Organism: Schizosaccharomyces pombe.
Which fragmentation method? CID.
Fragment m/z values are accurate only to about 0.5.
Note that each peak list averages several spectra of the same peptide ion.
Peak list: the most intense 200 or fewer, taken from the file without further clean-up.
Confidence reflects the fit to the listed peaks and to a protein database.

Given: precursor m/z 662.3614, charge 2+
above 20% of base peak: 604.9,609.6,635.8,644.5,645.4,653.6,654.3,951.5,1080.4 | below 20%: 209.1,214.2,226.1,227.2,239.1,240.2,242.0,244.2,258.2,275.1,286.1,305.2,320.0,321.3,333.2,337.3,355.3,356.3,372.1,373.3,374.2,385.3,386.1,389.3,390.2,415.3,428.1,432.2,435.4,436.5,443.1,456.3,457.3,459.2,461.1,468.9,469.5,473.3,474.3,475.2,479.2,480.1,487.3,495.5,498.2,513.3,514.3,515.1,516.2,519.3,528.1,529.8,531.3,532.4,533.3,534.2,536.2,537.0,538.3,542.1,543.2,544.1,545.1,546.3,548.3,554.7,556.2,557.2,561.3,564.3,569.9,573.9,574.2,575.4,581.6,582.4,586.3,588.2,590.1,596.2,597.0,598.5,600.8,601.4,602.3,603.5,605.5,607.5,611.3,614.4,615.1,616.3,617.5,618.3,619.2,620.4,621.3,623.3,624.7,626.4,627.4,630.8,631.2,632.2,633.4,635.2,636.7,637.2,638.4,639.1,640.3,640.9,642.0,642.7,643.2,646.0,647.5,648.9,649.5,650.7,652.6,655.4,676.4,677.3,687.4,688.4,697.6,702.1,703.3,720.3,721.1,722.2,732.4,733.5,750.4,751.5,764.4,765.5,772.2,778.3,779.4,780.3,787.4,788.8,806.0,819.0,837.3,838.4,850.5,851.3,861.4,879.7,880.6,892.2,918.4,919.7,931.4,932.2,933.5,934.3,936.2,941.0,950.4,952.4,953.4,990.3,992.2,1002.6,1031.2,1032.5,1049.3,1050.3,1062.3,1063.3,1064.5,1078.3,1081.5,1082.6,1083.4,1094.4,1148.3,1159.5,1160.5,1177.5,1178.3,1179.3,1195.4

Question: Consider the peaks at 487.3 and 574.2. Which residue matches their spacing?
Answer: The match is serine (S): gap 86.9, residue mass 87.0.

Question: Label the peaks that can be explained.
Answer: 275.1 [y2], 487.3 [y4], 574.2 [y5], 687.4 [y6], 850.5 [y7], 951.5 [y8], 1080.4 [y9], 604.9 [y10++], 244.2 [b2], 373.3 [b3], 637.2 [b5], 750.4 [b6], 837.3 [b7], 950.4 [b8], 1049.3 [b9], 1177.5 [b10], 556.2 [y5-H2O], 226.1 [b2-H2O], 619.2 [b5-H2O], 1032.5 [b9-NH3], 1160.5 [b10-NH3], 653.6 [parent-H2O++], 654.3 [parent-NH3++], 688.4 [y6 13C], 751.5 [b6 13C], 952.4 [y8 13C], 1050.3 [b9 13C], 1081.5 [y9 13C], 1178.3 [b10 13C]

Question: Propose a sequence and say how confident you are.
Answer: DKETYLSLVQK
Reliability: very strong, 99%

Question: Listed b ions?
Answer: b2, b3, b5, b6, b7, b8, b9 and b10.

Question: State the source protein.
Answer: Golgi to ER traffic protein 4 (get4, O74432), residues 241 to 251.

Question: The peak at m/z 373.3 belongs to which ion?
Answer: m/z 373.3 corresponds to b3, i.e. the first 3 residues (DKE), charge 1+.

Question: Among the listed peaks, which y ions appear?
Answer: y2, y4, y5, y6, y7, y8, y9 and y10.